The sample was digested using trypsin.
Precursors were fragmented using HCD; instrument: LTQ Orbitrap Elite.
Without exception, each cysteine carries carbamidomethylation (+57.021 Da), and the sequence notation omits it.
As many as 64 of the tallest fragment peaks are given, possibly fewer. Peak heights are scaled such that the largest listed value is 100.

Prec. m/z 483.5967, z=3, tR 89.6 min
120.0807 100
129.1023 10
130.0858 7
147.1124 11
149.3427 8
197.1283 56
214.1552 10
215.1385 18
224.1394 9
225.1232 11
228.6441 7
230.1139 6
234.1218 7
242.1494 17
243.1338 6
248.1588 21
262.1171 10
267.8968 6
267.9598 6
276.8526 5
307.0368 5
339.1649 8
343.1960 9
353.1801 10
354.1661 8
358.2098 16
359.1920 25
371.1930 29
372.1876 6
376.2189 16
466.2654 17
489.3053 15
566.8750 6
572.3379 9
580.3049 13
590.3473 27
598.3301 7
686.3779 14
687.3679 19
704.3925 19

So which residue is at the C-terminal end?
Lysine, written K.

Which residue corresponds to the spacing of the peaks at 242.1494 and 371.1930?
The observed gap, 129.0436, agrees with the residue mass of glutamate (E), 129.0426.

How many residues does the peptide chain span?
12 residues long.

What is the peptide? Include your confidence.
1) QLEINFNTLQTK (99%)

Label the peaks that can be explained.
m/z 120.0807: imm F
m/z 129.1023: y1-H2O
m/z 130.0858: y1-NH3
m/z 147.1124: y1
m/z 197.1283: internal-TL-H2O
m/z 214.1552: a2
m/z 215.1385: internal-TL
m/z 224.1394: b2-H2O
m/z 225.1232: b2-NH3
m/z 230.1139: internal-QT
m/z 234.1218: internal-NF-CO
m/z 242.1494: b2
m/z 243.1338: internal-LE
m/z 248.1588: y2
m/z 262.1171: internal-NF
m/z 343.1960: a3
m/z 353.1801: b3-H2O
m/z 354.1661: b3-NH3
m/z 358.2098: y3-H2O
m/z 359.1920: y3-NH3
m/z 371.1930: b3
m/z 376.2189: y3
m/z 466.2654: b4-H2O
m/z 489.3053: y4
m/z 572.3379: y5-H2O
m/z 580.3049: b5-H2O
m/z 590.3473: y5
m/z 598.3301: b5
m/z 686.3779: y6-H2O
m/z 687.3679: y6-NH3
m/z 704.3925: y6

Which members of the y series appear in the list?
y1, y2, y3, y4, y5 and y6.

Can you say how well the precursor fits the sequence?
A theoretical m/z of 483.5963 puts the error at +0.8 ppm.

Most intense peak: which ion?
Identity of m/z 120.0807: imm F - the immonium ion of phenylalanine.